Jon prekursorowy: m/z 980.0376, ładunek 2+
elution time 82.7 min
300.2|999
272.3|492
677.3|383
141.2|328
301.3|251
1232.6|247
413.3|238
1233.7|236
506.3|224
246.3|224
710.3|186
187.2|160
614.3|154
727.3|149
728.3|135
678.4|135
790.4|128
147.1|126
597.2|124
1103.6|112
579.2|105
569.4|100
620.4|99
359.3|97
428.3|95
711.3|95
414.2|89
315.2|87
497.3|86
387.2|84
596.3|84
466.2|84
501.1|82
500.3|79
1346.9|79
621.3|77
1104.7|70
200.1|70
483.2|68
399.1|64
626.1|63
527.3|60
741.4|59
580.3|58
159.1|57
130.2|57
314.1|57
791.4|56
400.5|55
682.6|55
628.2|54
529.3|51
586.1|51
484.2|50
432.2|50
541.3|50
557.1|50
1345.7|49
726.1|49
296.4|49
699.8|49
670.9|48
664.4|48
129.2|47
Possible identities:
- LWISNLEAQNLGNFIVK: very high
Molecular formula: C91H143N23O25 | Error: -1.0 ppm | Bond coverage: 13 of 16 | From protein: Regulator of G-protein signaling 9 (Rgs9, O54828) | Residues: 63-79 | Taxon: Mus musculus | Observed mass: 1958.061 Da | Residues whose order the peaks leave open: L1-W2, A8-N10
Labelled peaks:
300.2|999 (b2)
272.3|492 (a2)
677.3|383 (y6)
141.2|328 (?)
301.3|251 (?)
1232.6|247 (y11)
413.3|238 (b3)
1233.7|236 (y11 isotope)
506.3|224 (y4)
246.3|224 (y2)
710.3|186 (b6-NH3)
187.2|160 (?)
614.3|154 (b5)
727.3|149 (b6)
728.3|135 (?)
678.4|135 (y6 isotope)
790.4|128 (y7)
147.1|126 (y1)
597.2|124 (b5-NH3)
1103.6|112 (y10)
579.2|105 (?)
569.4|100 (?)
620.4|99 (y5)
359.3|97 (y3)
428.3|95 (?)
711.3|95 (b6-NH3 isotope)
414.2|89 (b3 isotope)
315.2|87 (?)
497.3|86 (?)
387.2|84 (?)
596.3|84 (b5-H2O)
466.2|84 (?)
501.1|82 (?)
500.3|79 (b4)
1346.9|79 (?)
621.3|77 (?)
1104.7|70 (y10 isotope)
200.1|70 (?)
483.2|68 (?)
399.1|64 (?)
626.1|63 (?)
527.3|60 (?)
741.4|59 (?)
580.3|58 (?)
159.1|57 (imm(W))
130.2|57 (y1-NH3)
314.1|57 (?)
791.4|56 (y7 isotope)
400.5|55 (?)
682.6|55 (?)
628.2|54 (?)
529.3|51 (?)
586.1|51 (?)
484.2|50 (?)
432.2|50 (?)
541.3|50 (?)
557.1|50 (?)
1345.7|49 (y12)
726.1|49 (?)
296.4|49 (?)
699.8|49 (?)
670.9|48 (?)
664.4|48 (y12-H2O++)
129.2|47 (y1-H2O)

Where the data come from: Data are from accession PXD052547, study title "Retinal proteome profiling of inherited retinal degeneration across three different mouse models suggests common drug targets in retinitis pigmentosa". Sample from Mus musculus. Sample details: material: retina; genotype: RhoP23H/WT heterozygous; health: retinitis pigmentosa model (autosomal dominant). Proteins were digested with trypsin. Acquired on Orbitrap Fusion Lumos with HCD. MS2 resolution: low (0.5 m/z tolerance).